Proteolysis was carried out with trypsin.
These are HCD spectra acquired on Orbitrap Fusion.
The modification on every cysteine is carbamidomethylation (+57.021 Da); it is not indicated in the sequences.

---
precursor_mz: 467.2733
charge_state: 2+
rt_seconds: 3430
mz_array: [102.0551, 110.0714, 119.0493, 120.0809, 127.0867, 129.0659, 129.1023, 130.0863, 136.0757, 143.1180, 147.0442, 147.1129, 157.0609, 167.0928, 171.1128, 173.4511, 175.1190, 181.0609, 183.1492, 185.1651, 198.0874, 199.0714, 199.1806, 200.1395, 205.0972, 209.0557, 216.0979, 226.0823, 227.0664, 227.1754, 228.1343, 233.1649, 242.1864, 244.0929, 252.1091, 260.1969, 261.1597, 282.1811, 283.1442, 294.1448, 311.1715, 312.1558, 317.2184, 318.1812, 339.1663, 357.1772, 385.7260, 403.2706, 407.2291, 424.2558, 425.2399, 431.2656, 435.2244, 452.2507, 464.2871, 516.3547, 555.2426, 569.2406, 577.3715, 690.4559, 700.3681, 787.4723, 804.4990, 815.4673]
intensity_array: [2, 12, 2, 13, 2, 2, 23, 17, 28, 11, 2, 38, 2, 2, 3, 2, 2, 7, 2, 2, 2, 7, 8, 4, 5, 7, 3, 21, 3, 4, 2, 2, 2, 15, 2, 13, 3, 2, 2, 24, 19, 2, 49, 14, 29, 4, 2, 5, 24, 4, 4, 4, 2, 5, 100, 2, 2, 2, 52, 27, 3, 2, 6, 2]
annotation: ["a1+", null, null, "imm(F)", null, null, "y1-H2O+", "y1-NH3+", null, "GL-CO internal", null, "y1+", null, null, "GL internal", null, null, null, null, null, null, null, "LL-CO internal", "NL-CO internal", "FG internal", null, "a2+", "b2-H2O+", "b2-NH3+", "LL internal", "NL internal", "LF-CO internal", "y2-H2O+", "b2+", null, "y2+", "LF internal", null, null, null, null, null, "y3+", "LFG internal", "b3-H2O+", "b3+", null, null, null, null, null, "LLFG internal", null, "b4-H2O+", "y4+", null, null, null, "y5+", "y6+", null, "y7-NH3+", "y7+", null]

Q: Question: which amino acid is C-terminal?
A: That is lysine (K).

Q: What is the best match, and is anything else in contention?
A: ENLLFGLK
Assignment confidence: 0.99

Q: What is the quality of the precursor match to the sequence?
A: The deviation from the calculated m/z of 467.2738 is -1.1 ppm.

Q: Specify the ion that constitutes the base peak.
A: m/z 464.2871 is due to y4+, that is, the last 4 residues (FGLK), charge 1+.

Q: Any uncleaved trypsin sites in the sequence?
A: No site was missed.